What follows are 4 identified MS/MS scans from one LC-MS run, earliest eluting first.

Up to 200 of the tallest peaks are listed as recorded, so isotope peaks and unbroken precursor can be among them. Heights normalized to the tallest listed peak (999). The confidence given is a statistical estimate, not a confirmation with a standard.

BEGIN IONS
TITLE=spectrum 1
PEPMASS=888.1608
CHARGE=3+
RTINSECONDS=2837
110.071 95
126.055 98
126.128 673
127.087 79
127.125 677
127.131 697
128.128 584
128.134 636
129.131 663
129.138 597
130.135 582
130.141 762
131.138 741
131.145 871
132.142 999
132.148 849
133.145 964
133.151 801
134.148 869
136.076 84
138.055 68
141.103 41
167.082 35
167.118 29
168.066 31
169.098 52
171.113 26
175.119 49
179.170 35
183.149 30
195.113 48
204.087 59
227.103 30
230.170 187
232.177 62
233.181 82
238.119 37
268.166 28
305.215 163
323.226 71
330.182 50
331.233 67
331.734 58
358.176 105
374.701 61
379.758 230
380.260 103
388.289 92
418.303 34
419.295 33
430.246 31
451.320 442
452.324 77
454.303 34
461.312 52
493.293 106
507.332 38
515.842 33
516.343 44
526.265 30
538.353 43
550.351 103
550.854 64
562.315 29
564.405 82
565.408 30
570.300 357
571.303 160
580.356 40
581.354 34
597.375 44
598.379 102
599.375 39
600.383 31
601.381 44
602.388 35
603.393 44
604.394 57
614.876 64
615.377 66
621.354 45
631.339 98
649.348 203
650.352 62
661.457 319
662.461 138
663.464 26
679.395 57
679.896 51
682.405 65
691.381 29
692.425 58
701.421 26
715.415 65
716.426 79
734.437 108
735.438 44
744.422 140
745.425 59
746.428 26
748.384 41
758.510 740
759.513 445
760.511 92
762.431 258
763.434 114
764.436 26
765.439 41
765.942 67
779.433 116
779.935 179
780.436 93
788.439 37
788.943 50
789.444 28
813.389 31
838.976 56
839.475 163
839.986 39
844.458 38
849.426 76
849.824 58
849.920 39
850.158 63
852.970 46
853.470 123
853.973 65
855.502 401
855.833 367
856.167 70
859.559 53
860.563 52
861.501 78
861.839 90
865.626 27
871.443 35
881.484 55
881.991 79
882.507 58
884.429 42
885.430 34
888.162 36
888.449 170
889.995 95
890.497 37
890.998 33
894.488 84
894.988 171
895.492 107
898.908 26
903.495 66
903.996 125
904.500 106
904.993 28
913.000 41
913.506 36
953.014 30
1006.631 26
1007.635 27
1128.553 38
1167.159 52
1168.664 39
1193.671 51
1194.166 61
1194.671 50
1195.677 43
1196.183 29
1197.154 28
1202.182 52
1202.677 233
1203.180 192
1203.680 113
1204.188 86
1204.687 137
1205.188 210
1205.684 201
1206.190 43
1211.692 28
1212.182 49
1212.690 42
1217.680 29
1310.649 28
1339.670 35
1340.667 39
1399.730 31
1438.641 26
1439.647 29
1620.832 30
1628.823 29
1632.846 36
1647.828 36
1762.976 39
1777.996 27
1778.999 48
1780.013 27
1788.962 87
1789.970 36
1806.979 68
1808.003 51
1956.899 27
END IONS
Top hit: (tmtpro)-RK(tmtpro)HS(ph)EEAEFTPPLK(tmtpro) selected as M+1 (confidence 99%)
Molecular formula: C98[13C]21H193N24[15N]6O35P
From protein: DNA-directed RNA polymerase I subunit RPA43 (POLR1F, Q3B726)
Measured neutral mass: 2661.461 Da (M+1 peak)
Interpreted peaks:
110.071 → imm. H
126.128 → reporter ion
127.125 → reporter ion
127.131 → reporter ion
128.128 → reporter ion
128.134 → reporter ion
129.131 → reporter ion
129.138 → reporter ion
130.135 → reporter ion
130.141 → reporter ion
131.138 → reporter ion
131.145 → reporter ion
132.142 → reporter ion
132.148 → reporter ion
133.145 → reporter ion
133.151 → reporter ion
134.148 → reporter ion
305.215 → cleaved tag
331.233 → y3 2+
331.734 → y3 2+ isotope
379.758 → y4 2+
380.260 → y4 2+ isotope
451.320 → y1
452.324 → y1 isotope
461.312 → b1
507.332 → b3-NH3 2+
515.842 → b3 2+
516.343 → b3 2+ isotope
550.351 → b4-H3PO4 2+
550.854 → b4-H3PO4 2+ isotope
564.405 → y2
565.408 → y2 isotope
614.876 → b5-H3PO4 2+
615.377 → b5-H3PO4 2+ isotope
661.457 → y3
662.461 → y3 isotope
663.464 → y3 2nd isotope
679.395 → b6-H3PO4 2+
679.896 → b6-H3PO4 2+ isotope
758.510 → y4
759.513 → y4 isotope
760.511 → y4 2nd isotope
779.433 → b8-H3PO4 2+
779.935 → b8-H3PO4 2+ isotope
780.436 → b8-H3PO4 2+ 2nd isotope
852.970 → b9-H3PO4 2+
853.470 → b9-H3PO4 2+ isotope
853.973 → b9-H3PO4 2+ 2nd isotope
859.559 → y5
860.563 → y5 isotope
865.626 → a2
903.495 → b10-H3PO4 2+
903.996 → b10-H3PO4 2+ isotope
904.500 → b10-H3PO4 2+ 2nd isotope
1006.631 → y6
1007.635 → y6 isotope

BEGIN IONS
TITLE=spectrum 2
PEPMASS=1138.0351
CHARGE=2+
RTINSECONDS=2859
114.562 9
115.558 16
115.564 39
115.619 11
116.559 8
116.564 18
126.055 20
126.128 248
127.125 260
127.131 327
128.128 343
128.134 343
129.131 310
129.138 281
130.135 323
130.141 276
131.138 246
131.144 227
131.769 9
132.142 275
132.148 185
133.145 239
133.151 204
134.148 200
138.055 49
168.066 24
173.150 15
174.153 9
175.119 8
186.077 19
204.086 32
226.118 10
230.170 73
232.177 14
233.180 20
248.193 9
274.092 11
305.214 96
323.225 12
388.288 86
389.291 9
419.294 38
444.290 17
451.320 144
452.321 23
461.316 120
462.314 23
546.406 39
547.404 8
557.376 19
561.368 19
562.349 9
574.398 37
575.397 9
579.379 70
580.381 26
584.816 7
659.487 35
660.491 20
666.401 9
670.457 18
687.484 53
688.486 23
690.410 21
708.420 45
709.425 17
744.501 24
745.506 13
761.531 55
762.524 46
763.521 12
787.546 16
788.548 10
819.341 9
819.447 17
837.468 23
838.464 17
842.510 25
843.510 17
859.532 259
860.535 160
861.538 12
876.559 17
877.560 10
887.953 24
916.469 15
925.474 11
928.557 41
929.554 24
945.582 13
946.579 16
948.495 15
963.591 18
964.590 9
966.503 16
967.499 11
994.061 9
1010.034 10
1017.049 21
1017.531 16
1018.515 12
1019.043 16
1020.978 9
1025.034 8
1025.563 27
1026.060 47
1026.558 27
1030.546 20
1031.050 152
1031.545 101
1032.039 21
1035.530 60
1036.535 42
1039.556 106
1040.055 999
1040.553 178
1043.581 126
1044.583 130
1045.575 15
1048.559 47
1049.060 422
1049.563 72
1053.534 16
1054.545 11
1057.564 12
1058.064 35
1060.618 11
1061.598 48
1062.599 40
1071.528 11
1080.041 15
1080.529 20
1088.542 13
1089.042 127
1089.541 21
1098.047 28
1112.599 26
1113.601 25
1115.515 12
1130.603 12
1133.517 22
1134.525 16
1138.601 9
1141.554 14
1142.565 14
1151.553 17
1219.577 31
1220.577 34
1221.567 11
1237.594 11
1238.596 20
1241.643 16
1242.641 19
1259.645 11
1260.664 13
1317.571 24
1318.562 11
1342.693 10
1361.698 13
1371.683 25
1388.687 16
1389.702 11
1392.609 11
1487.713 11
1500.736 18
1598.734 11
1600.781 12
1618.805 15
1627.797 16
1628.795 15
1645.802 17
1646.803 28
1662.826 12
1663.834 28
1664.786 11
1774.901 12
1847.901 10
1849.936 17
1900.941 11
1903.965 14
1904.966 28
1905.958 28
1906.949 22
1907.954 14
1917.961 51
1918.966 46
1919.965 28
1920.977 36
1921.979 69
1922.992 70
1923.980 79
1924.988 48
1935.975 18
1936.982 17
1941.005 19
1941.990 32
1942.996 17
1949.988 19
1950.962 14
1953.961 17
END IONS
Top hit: (tmtpro)-RLLGDS(ph)DS(ph)EEEQK(tmtpro) selected as M+1 (confidence 99%)
Molecular formula: C76[13C]14H152N20[15N]4O39P2
From protein: HIRA-interacting protein 3 (HIRIP3, Q9BW71)
Measured neutral mass: 2274.056 Da (M+1 peak)
Interpreted peaks:
126.128 → reporter ion
127.125 → reporter ion
127.131 → reporter ion
128.128 → reporter ion
128.134 → reporter ion
129.131 → reporter ion
129.138 → reporter ion
130.135 → reporter ion
130.141 → reporter ion
131.138 → reporter ion
131.144 → reporter ion
132.142 → reporter ion
132.148 → reporter ion
133.145 → reporter ion
133.151 → reporter ion
134.148 → reporter ion
305.214 → cleaved tag
451.320 → y1
452.321 → y1 isotope
461.316 → b1
462.314 → b1 isotope
546.406 → a2
547.404 → a2 isotope
557.376 → b2-NH3
561.368 → y2-H2O
562.349 → y2-NH3
574.398 → b2
575.397 → b2 isotope
579.379 → y2
580.381 → y2 isotope
659.487 → a3
660.491 → a3 isotope
670.457 → b3-NH3
687.484 → b3
688.486 → b3 isotope
690.410 → y3-H2O
708.420 → y3
709.425 → y3 isotope
744.501 → b4
745.506 → b4 isotope
819.447 → y4-H2O
837.468 → y4
838.464 → y4 isotope
842.510 → b5-NH3
843.510 → b5-NH3 isotope
859.532 → b5
860.535 → b5 isotope
861.538 → b5 2nd isotope
928.557 → b6-H3PO4
929.554 → b6-H3PO4 isotope
948.495 → y5-H2O
966.503 → y5
967.499 → y5 isotope
1035.530 → y6-H3PO4
1036.535 → y6-H3PO4 isotope
1043.581 → b7-H3PO4
1044.583 → b7-H3PO4 isotope
1088.542 → precursor-H3PO4 2+
1089.042 → precursor-H3PO4 2+ isotope
1089.541 → precursor-H3PO4 2+ 2nd isotope
1133.517 → y6
1134.525 → y6 isotope
1141.554 → b7
1142.565 → b7 isotope

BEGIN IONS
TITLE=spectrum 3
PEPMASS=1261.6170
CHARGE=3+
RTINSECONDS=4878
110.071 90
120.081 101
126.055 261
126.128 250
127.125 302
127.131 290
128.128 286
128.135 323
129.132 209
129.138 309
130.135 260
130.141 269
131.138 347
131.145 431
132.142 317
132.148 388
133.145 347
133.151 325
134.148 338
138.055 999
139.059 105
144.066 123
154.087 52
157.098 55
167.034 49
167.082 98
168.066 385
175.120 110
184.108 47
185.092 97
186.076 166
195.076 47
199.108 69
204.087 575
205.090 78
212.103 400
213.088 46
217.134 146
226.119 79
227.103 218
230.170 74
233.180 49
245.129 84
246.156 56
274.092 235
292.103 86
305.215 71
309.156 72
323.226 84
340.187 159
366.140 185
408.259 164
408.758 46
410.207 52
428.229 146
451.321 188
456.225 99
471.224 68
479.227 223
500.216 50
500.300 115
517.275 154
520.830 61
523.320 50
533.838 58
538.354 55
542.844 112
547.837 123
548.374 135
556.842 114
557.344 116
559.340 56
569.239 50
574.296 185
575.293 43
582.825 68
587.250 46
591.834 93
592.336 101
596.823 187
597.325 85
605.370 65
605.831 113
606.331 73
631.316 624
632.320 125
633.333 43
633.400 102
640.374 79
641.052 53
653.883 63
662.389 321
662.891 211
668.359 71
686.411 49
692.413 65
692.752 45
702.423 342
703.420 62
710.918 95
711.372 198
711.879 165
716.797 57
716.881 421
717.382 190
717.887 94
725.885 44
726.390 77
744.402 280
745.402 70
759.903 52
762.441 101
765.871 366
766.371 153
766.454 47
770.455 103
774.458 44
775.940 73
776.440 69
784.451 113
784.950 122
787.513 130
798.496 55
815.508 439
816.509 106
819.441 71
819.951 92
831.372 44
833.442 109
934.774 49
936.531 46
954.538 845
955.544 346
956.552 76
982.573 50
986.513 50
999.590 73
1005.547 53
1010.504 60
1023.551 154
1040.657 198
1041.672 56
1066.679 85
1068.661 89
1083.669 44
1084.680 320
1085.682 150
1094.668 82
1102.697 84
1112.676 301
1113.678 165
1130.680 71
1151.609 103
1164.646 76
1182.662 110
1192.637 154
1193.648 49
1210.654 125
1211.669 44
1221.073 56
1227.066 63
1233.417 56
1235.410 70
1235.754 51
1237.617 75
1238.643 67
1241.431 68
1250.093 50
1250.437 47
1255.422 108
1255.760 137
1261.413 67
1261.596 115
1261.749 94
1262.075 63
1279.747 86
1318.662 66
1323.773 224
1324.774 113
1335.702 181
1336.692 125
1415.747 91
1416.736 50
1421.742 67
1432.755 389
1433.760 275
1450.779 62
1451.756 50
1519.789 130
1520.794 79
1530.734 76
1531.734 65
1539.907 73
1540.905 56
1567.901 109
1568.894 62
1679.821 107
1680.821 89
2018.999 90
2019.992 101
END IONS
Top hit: (tmtpro)-RATS(ph)LPSIPNPFPELC(cam)SPPSQS(ph)PILGGPSSAR selected as M+1 (confidence 95%)
Molecular formula: C153[13C]7H260N42[15N]2O55P2S
From protein: Growth factor receptor-bound protein 7 (GRB7, Q14451)
Measured neutral mass: 3781.829 Da (M+1 peak)
Interpreted peaks:
120.081 → imm. F
126.128 → reporter ion
127.125 → reporter ion
127.131 → reporter ion
128.128 → reporter ion
128.135 → reporter ion
129.132 → reporter ion
129.138 → reporter ion
130.135 → reporter ion
130.141 → reporter ion
131.138 → reporter ion
131.145 → reporter ion
132.142 → reporter ion
132.148 → reporter ion
133.145 → reporter ion
133.151 → reporter ion
134.148 → reporter ion
157.098 → internal-PS-CO
167.082 → internal-PS-H2O
175.120 → y1
184.108 → internal-PN-CO
185.092 → internal-PS
199.108 → internal-PE-CO
212.103 → internal-PN
217.134 → internal-PF-CO
227.103 → internal-PE
245.129 → internal-PF
246.156 → y2
305.215 → cleaved tag
309.156 → internal-PNP
340.187 → internal-PEL
408.259 → b5-H3PO4 2+
408.758 → b5-H3PO4 2+ isotope
410.207 → internal-PPSQ
456.225 → internal-PNPF
471.224 → internal-PFPE
500.216 → internal-PELC(cam)
500.300 → b7-H3PO4 2+
517.275 → y5
556.842 → b8-H3PO4 2+
557.344 → b8-H3PO4 2+ isotope
574.296 → y6
587.250 → internal-PELC(cam)S
596.823 → b8-H2O 2+
597.325 → b8-H2O 2+ isotope
605.370 → b9-H3PO4 2+
605.831 → b8 2+
606.331 → b8 2+ isotope
631.316 → y7
632.320 → y7 isotope
633.400 → b3
662.389 → b10-H3PO4 2+
662.891 → b10-H3PO4 2+ isotope
668.359 → y14-H3PO4 2+
702.423 → b4-H3PO4
710.918 → b11-H3PO4 2+
711.372 → b10 2+
711.879 → b10 2+ isotope
716.881 → y15-H3PO4 2+
717.382 → y15-H3PO4 2+ isotope
717.887 → y15-H3PO4 2+ 2nd isotope
726.390 → y8-H2O
744.402 → y8
745.402 → y8 isotope
759.903 → b11 2+
765.871 → y15 2+
766.371 → y15 2+ isotope
784.451 → b12-H3PO4 2+
784.950 → b12-H3PO4 2+ isotope
815.508 → b5-H3PO4
816.509 → b5-H3PO4 isotope
833.442 → b12 2+
936.531 → y10-H2O
954.538 → y10
955.544 → y10 isotope
956.552 → y10 2nd isotope
999.590 → b7-H3PO4
1023.551 → y11-H3PO4
1112.676 → b8-H3PO4
1113.678 → b8-H3PO4 isotope
1151.609 → y12-H3PO4
1182.662 → a8
1192.637 → b8-H2O
1193.648 → b8-H2O isotope
1210.654 → b8
1237.617 → y24-H3PO4 2+
1238.643 → y13-H3PO4
1323.773 → b10-H3PO4
1324.774 → b10-H3PO4 isotope
1335.702 → y14-H3PO4
1421.742 → b10
1432.755 → y15-H3PO4
1433.760 → y15-H3PO4 isotope
1519.789 → y16-H3PO4
1520.794 → y16-H3PO4 isotope
1530.734 → y15
1531.734 → y15 isotope
1567.901 → b12-H3PO4
1568.894 → b12-H3PO4 isotope
1679.821 → y17-H3PO4
1680.821 → y17-H3PO4 isotope
2018.999 → y20-H3PO4
2019.992 → y20-H3PO4 isotope

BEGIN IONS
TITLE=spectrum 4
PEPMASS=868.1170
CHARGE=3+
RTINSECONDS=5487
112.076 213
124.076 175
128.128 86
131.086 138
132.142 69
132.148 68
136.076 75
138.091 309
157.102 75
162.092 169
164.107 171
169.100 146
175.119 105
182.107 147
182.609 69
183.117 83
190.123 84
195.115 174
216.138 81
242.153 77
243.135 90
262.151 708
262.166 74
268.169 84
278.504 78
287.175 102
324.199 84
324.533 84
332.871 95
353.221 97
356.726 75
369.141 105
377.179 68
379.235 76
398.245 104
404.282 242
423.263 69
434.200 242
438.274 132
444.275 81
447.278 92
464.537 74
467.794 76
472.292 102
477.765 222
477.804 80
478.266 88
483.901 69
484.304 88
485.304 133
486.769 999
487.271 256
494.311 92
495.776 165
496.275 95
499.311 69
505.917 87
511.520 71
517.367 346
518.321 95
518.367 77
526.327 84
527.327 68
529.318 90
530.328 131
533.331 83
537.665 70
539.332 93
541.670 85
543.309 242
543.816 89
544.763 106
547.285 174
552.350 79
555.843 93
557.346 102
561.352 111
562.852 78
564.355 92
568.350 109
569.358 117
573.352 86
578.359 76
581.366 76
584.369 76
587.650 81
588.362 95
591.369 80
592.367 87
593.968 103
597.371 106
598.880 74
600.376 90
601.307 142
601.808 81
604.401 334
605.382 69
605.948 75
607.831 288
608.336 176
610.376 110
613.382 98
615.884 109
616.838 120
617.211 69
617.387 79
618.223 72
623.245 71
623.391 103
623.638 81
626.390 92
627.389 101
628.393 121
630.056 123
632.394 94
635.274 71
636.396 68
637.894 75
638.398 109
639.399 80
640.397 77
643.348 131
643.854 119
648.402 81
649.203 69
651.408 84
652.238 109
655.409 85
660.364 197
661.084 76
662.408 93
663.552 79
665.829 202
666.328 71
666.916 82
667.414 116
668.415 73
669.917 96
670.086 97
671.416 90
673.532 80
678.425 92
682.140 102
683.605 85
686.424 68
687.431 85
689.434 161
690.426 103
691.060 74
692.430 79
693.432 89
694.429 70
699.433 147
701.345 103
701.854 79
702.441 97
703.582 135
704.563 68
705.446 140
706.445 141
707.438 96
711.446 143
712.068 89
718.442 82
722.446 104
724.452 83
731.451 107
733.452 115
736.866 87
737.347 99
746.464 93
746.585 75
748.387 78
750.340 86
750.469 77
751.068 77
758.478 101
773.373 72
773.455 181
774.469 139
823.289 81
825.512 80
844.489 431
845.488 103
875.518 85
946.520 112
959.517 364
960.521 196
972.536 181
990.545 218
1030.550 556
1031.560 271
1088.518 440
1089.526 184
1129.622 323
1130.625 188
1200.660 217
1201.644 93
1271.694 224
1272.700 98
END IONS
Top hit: (tmtpro)-VLSTS(ph)TDLEAAVADALLLGDSR selected as M+1 (confidence 85%) or (tmtpro)-VLSTST(ph)DLEAAVADALLLGDSR selected as M+1 (confidence 10%)
Too few site-determining ions to place the modification firmly.
Molecular formula: C102[13C]7H187N26[15N]2O42P
Measured neutral mass: 2601.329 Da (M+1 peak)
Interpreted peaks (best match):
128.128 → reporter ion
132.142 → reporter ion
132.148 → reporter ion
175.119 → y1
262.151 → y2
377.179 → y3
404.282 → b1
434.200 → y4
517.367 → b2
518.367 → b2 isotope
547.285 → y5
604.401 → b3
643.348 → y6-NH3
660.364 → y6
687.431 → b4-H2O
705.446 → b4
706.445 → b4 isotope
773.455 → y7
774.469 → b5-H3PO4
844.489 → y8
845.488 → y8 isotope
875.518 → b6-H3PO4
959.517 → y9
960.521 → y9 isotope
990.545 → b7-H3PO4
1030.550 → y10
1031.560 → y10 isotope
1088.518 → b7
1089.526 → b7 isotope
1129.622 → y11
1130.625 → y11 isotope
1200.660 → y12
1271.694 → y13
1272.700 → y13 isotope

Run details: The specimen is from Homo sapiens. Recorded for this sample: strain: HEC-50B; material: cells; time: 12 days culture; extract: phosphopeptides (Fe-NTA enrichment); mixed conditions: wild type and MAPK14 knockout, 2D monolayer and 3D spheroid; fraction: 4. Enzyme: trypsin. Mass spectrometer: Orbitrap Exploris 480. Fragmentation method: HCD.